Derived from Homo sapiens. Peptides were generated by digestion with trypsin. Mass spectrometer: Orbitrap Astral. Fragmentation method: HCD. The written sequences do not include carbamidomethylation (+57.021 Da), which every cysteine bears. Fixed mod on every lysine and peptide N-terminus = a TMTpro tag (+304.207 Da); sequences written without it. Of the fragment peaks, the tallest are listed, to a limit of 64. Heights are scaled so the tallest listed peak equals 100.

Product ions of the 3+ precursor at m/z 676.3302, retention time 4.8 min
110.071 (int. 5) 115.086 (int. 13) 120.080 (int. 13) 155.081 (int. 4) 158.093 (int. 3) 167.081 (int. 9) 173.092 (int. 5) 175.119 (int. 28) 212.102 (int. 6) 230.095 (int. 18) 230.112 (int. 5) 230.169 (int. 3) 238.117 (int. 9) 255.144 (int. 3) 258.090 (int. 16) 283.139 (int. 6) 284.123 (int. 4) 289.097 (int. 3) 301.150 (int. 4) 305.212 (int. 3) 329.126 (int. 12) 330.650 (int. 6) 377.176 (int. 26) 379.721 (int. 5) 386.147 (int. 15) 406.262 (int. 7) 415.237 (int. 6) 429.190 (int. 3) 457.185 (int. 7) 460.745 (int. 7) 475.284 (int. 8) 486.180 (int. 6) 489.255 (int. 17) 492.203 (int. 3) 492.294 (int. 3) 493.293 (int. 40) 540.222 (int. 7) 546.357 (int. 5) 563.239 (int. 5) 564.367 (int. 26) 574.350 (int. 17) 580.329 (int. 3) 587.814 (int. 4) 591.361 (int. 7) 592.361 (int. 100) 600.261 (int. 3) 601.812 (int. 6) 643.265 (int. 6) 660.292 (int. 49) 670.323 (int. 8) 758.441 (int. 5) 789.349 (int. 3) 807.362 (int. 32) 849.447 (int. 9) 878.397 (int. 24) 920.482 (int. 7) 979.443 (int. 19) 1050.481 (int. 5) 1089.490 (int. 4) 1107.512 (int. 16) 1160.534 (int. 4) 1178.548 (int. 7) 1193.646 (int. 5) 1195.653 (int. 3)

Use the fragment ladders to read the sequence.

The precursor sits at m/z 676.3302 with charge 3+, so the neutral mass is 2025.969 Da.

Stepping through the y ions from the C-terminus, beginning from water plus a proton (19.018):
y1 175.119: +156.101 = R
y3 377.176: +202.057 = a gap that may be D + S (this step gives no order)
y4 492.203: +115.027 = D
y5 563.239: +71.036 = A
y6 660.292: +97.053 = P
y7 807.362: +147.070 = F
y8 878.397: +71.035 = A
y9 979.443: +101.046 = T
y10 1050.481: +71.038 = A
y11 1107.512: +57.031 = G
y12 1178.548: +71.036 = A
End of the y ladder to MH+: 848.43 = a gap that this step does not resolve

The b series goes from the N-terminus, and its starting value is a proton (1.007):
b1 406.262: +405.255 = T with the terminal +304.21
b2 493.293: +87.031 = S
b3 592.361: +99.068 = V
b5 849.447: +257.086 = a gap that may be C(+57.02) + P, or E + Q (this step gives no order)
b6 920.482: +71.035 = A

Partial sequence: TSV<gap 257.086>AGATAFPAD<gap 202.057>R.

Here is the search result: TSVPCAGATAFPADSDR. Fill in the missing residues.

PC(cam) weighs 257.083, for the gap of 257.086.
SD weighs 202.059, for the gap of 202.057.
Peptide mass: 2025.975 Da (calculated).

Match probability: 99%
Fragment annotation:
175.119 → y1
377.176 → y3
492.203 → y4
563.239 → y5
660.292 → y6
330.650 → y6^2
807.362 → y7
878.397 → y8
979.443 → y9
1050.481 → y10
1107.512 → y11
1178.548 → y12
406.262 → b1
493.293 → b2
592.361 → b3
849.447 → b5
920.482 → b6
158.093 → y1-17
643.265 → y6-17
789.349 → y7-18
1089.490 → y11-18
1160.534 → y12-18
475.284 → b2-18
574.350 → b3-18
564.367 → a3
670.323 → precursor-18^3
155.081 → internal-AT-18
173.092 → internal-AT
212.102 → internal-GAT-18
230.095 → internal-PC-28
230.112 → internal-GAT
258.090 → internal-PC
284.123 → internal-PAD
289.097 → internal-CAG
301.150 → internal-AGAT
329.126 → internal-PCA
386.147 → internal-PCAG
457.185 → internal-PCAGA
486.180 → internal-PADSD
120.080 → imm(F)
305.212 → cleaved tag